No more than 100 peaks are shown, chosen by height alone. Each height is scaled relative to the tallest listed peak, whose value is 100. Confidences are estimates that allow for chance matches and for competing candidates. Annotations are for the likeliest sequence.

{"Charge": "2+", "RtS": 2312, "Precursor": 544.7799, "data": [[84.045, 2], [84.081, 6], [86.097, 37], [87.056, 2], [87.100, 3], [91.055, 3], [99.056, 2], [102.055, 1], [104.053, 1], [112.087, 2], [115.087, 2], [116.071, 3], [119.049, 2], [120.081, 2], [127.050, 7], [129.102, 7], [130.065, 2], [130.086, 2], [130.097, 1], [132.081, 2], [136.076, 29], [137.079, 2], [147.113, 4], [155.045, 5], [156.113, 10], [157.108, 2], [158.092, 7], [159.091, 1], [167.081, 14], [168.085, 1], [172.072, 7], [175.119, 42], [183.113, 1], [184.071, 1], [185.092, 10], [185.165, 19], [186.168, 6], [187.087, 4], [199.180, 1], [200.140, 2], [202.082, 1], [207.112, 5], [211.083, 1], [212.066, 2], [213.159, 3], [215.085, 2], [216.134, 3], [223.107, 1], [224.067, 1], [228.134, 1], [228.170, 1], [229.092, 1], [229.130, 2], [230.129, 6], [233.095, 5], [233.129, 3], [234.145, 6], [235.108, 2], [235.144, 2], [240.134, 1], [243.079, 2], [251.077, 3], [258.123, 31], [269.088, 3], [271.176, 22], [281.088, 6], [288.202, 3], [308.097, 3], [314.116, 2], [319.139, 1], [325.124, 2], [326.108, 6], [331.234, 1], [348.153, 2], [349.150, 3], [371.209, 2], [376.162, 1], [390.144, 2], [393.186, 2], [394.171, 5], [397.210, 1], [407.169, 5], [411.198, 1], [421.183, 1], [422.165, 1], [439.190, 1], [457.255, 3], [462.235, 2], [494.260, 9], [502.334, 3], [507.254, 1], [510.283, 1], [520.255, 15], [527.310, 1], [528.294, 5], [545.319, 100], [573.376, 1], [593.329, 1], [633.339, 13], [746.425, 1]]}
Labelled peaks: [(175.12, "y1 +R"), (407.17, "y3 +CE"), (520.26, "y4 +L"), (633.34, "y5 +I"), (746.43, "y6 +I"), (172.07, "b2 +GN"), (229.09, "b3 +G"), (157.11, "y1-H2O"), (158.09, "y1-NH3"), (390.14, "y3-NH3"), (155.05, "b2-NH3"), (211.08, "b3-H2O"), (212.07, "b3-NH3"), (325.12, "b4-H2O"), (326.11, "b4-NH3"), (439.19, "b5-NH3"), (84.05, "E-H2O immonium"), (86.10, "L/I immonium"), (87.06, "N immonium"), (102.06, "E immonium"), (112.09, "R-NH3 immonium"), (87.10, "L/I immonium isotope")]
Potential peptides:
1) GNGNIILCER [99%]
Chemical formula: C44H77N15O15S
Error: +0.8 ppm
Bond coverage: 7 of 9
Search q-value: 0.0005
From protein: 3-phosphoshikimate 1-carboxyvinyltransferase AroA (aroA, A0A0B6ABP6)
Protein's organism: Priestia megaterium
Observed mass: 1087.545 Da
Stretches of unproven order: G1-N2, C8-E9

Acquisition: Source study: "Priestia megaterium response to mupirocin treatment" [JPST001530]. The specimen is from Priestia megaterium NBRC 15308 = ATCC 14581. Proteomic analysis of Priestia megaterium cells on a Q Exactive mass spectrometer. Conditions of this sample: strain: NBRC 15308 (ATCC 14581). The sample was digested using trypsin. The mass spectrometer was Q Exactive.